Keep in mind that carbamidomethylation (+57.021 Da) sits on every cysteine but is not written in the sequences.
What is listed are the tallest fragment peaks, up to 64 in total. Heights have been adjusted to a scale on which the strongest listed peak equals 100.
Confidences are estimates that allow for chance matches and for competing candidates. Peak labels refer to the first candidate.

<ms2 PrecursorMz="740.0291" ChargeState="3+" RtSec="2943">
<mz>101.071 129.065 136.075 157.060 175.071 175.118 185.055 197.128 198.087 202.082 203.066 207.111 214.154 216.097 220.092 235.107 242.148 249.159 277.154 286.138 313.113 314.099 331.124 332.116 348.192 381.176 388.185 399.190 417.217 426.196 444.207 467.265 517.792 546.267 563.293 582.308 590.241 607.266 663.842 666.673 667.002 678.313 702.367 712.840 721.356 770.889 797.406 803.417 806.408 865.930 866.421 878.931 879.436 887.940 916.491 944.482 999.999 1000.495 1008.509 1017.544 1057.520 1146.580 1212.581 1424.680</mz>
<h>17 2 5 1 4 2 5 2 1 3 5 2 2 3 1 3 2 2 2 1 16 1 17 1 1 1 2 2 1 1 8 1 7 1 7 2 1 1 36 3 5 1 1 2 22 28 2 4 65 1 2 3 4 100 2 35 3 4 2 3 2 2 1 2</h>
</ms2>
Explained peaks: [(175.118, "y1 +R"), (563.293, "y5"), (467.265, "y8++ +LTR"), (517.792, "y9++ +T"), (582.308, "y10++ +E"), (663.842, "y11++ +Y"), (721.356, "y12++ +D"), (770.889, "y13++ +V"), (806.408, "y14++ +A"), (887.940, "y15++ +Y"), (944.482, "y16++ +I"), (1008.509, "y17++ +Q"), (203.066, "b2 +DS"), (331.124, "b3 +Q"), (444.207, "b4 +I"), (607.266, "b5 +Y"), (678.313, "b6 +A"), (546.267, "y5-NH3"), (702.367, "y6-NH3"), (803.417, "y7-NH3"), (916.491, "y8-NH3"), (1017.544, "y9-NH3"), (1146.580, "y10-NH3"), (1424.680, "y12-NH3"), (712.840, "y12-NH3++"), (797.406, "y14-H2O++"), (878.931, "y15-H2O++"), (999.999, "y17-NH3++"), (185.055, "b2-H2O"), (313.113, "b3-H2O"), (314.099, "b3-NH3"), (426.196, "b4-H2O"), (590.241, "b5-NH3"), (175.071, "a2"), (198.087, "internal SQ-H2O"), (207.111, "internal YA-CO"), (214.154, "internal QI-CO"), (216.097, "internal SQ"), (235.107, "internal YA"), (242.148, "internal QI"), (249.159, "internal IY-CO"), (277.154, "internal IY"), (286.138, "internal AVD"), (348.192, "internal IYA"), (101.071, "imm Q"), (136.075, "imm Y"), (879.436, "y15-H2O++ M+1"), (1000.495, "y17-NH3++ M+1")]
Sequence: DSQIYAVDYETLTRPFSGR, probability 0.99
Calculated monoisotopic mass: 2217.0702 Da | Mass error: -2.1 ppm | Matched intensity: 94% | Measured neutral mass: 2217.065 Da

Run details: Recorded for this sample: run type: standard. Precursors were fragmented using HCD. Source: synthetic peptides.